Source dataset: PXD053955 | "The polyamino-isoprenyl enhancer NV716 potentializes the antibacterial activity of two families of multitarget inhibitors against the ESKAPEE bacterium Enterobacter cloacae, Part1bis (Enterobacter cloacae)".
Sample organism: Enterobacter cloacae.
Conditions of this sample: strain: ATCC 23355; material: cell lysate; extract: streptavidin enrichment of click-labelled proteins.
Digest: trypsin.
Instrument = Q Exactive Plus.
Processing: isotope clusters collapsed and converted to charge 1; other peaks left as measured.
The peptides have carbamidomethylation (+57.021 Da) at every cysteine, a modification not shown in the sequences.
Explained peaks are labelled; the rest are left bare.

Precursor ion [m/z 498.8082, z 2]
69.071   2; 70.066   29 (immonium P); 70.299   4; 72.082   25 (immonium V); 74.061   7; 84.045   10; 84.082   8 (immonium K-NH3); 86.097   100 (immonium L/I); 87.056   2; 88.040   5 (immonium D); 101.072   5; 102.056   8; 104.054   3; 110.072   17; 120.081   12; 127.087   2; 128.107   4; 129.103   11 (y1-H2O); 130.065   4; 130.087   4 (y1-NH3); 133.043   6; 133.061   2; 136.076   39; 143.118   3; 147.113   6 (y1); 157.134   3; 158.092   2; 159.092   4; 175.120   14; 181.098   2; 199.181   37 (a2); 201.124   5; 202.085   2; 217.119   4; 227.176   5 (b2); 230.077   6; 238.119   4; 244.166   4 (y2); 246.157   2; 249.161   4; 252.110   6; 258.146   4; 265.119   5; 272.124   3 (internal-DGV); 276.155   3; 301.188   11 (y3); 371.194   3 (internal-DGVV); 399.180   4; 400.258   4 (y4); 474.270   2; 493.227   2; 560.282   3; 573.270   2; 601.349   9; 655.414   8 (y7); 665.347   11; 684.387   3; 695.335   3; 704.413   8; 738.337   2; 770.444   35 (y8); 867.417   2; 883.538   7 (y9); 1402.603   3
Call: IIDGVVVGPK (prob. 0.99)
Modifications: none; Matched intensity: 55%; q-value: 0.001; Residues whose order the peaks leave open: G4-V6